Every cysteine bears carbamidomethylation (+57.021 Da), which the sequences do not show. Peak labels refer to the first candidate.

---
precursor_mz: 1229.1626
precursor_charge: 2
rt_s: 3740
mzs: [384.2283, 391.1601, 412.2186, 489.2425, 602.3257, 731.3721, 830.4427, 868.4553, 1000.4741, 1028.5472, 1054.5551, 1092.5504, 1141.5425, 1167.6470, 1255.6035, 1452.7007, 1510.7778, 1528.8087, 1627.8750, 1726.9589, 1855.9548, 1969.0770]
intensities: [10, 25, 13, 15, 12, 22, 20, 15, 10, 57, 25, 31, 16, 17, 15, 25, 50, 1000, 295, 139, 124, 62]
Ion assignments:
- 489.2425: b(5)
- 602.3257: b(6)
- 731.3721: b(7)
- 830.4427: b(8)
- 1054.5551: y(10)
- 1167.6470: y(11)
- 1510.7778: y(14)-H2O
- 1528.8087: y(14)
- 1627.8750: y(15)
- 1726.9589: y(16)
- 1855.9548: y(17)
- 1969.0770: y(18)
Call: AFAQALEVVPYTLAENAGLNPIR, 90%
PTMs: none
Chemical formula: C112H177N29O33
Calculated monoisotopic mass: 2456.3064 Da
Mass error: +1.7 ppm
Bonds covered: 7 of 22
Stretches of unproven order: A1-A5, P10-T12, A14-R23

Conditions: The sample was obtained from Polytomella sp. SAG 198.80. Recorded for this sample: strain: SAG 198.80; material: cells; medium: HAP medium with acetate (1 gC/L); time: exponential growth phase. Protein cleavage by trypsin. These spectra were measured on Q Exactive HF.